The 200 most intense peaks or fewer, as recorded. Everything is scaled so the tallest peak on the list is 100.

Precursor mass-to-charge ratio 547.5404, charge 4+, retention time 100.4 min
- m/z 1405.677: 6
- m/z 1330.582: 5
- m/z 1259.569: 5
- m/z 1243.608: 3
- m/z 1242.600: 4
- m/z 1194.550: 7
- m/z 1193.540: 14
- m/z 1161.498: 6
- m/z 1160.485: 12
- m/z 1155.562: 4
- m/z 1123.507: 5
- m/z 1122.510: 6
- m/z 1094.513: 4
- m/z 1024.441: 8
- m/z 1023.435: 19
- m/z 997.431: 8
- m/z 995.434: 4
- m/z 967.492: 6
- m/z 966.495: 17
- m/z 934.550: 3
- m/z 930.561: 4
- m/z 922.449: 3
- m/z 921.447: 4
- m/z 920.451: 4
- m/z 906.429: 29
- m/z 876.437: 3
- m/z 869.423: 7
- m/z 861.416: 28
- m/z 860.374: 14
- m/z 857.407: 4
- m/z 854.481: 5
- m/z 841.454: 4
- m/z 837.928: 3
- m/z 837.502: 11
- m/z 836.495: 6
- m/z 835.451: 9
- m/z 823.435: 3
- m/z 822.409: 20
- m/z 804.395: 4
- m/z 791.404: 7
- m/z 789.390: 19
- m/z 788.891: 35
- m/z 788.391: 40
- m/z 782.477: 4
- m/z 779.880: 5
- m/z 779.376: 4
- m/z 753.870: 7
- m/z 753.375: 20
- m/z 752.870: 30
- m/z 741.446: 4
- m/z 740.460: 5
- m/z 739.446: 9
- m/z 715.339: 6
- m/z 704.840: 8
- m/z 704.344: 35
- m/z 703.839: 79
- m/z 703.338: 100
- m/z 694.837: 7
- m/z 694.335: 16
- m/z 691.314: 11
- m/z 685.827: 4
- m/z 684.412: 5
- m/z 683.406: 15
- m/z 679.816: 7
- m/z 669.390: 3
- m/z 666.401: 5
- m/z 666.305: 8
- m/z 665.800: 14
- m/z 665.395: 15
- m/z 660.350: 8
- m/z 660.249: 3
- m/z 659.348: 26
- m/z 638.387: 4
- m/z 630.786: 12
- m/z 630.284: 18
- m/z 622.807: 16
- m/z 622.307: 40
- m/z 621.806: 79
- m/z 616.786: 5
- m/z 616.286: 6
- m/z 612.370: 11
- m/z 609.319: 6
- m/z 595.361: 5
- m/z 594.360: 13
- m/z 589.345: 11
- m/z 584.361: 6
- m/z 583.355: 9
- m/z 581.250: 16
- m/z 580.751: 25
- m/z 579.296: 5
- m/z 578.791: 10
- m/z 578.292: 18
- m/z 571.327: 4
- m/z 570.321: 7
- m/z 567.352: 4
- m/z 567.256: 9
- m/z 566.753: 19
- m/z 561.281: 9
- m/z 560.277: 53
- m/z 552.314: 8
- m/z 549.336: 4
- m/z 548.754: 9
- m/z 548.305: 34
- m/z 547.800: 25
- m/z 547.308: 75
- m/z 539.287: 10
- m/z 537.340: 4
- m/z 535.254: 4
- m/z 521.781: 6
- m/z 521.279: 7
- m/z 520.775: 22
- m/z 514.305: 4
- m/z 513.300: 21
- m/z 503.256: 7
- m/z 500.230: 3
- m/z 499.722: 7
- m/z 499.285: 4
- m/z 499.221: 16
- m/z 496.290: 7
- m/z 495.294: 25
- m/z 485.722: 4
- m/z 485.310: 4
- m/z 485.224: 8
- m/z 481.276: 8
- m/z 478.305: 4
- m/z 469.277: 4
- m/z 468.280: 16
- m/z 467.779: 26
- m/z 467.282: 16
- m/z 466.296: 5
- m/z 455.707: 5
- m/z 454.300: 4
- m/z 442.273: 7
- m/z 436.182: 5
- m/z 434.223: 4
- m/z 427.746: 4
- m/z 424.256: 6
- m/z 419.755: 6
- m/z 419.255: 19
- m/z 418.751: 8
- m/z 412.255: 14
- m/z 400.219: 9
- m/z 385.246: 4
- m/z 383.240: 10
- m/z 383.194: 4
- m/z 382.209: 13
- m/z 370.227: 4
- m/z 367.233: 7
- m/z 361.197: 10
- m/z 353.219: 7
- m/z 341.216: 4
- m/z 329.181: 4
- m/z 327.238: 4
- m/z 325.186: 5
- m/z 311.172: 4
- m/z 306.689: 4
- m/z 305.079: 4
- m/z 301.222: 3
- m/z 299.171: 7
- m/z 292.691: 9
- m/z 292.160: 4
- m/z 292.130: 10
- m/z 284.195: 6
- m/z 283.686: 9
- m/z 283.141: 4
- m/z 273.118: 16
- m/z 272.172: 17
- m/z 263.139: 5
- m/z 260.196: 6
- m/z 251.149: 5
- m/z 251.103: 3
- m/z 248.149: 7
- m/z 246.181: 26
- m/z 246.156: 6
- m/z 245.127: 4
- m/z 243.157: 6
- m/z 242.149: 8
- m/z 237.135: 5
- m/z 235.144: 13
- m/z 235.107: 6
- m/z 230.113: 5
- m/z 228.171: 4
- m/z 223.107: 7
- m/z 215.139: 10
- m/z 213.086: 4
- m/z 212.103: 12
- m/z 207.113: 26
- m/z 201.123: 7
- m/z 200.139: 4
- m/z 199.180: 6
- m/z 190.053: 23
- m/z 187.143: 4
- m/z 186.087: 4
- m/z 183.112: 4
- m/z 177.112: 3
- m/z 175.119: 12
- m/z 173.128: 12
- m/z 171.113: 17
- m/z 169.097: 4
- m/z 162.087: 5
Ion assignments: y2+ +VK = 246.181, y3+ +H = 383.240, y5+ +SL = 583.355, y7+ +RD = 854.481, y7++ = 427.746, y9++ +AD = 520.775, y10++ +D = 578.292, y11+ +S = 1242.600, y11++ = 621.806, y12+ +Y = 1405.677, y12++ = 703.338, y13++ +V = 752.870, y14++ +A = 788.391, y15++ +V = 837.928, b2+ +LG = 171.113, b3+ +I = 284.195, b4+ +Q = 412.255, b5+ +T = 513.300, b6+ +V = 612.370, b7+ +A = 683.406, b8+ +V = 782.477, y2-H2O+ = 228.171, y12-H2O++ = 694.335, y14-NH3++ = 779.880, b5-H2O+ = 495.294, b6-H2O+ = 594.360, b7-H2O+ = 665.395, a5+ = 485.310, internal GIQ = 299.171, internal QTV-H2O = 311.172, internal QTV = 329.181, internal GIQT = 400.219, b5+ iso1 = 514.305, y9++ iso1 = 521.279, y9++ iso2 = 521.781, y10++ iso1 = 578.791, y10++ iso2 = 579.296, y5+ iso1 = 584.361, b6-H2O+ iso1 = 595.361, y11++ iso1 = 622.307, y11++ iso2 = 622.807, b7-H2O+ iso1 = 666.401, b7+ iso1 = 684.412, y12-H2O++ iso1 = 694.837, y12++ iso1 = 703.839, y12++ iso2 = 704.344, y12++ iso3 = 704.840, y13++ iso1 = 753.375, y13++ iso2 = 753.870, y14++ iso1 = 788.891, y14++ iso2 = 789.390, y11+ iso1 = 1243.608
First choice: LGIQTVAVYSDADRDSLHVK
Match confidence: near certain, 99%
Mass error: -0.3 ppm
Observed mass: 2186.132 Da
Residues whose order the peaks leave open: L1-G2, A12-D13, R14-D15, S16-L17, V19-K20

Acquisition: Sampled organism(s): Arabidopsis thaliana. The study asks which proteins are near the Arabidopsis FRIENDLY (FMT) protein during translation, using TurboID proximity labelling. Seedlings expressing Turbo-FMT or the Turbo-YFP control were labelled with biotin, with or without prior cycloheximide to block translation. Biotinylated proteins were purified and identified by LC-MS/MS. The sample: material: seedlings; time: 8 days growth, 6 h biotin labelling; medium: liquid medium; extract: streptavidin-purified biotinylated proteins, on-bead trypsin digest. The digesting enzyme was trypsin. The experiment used Q Exactive Plus as its mass spectrometer.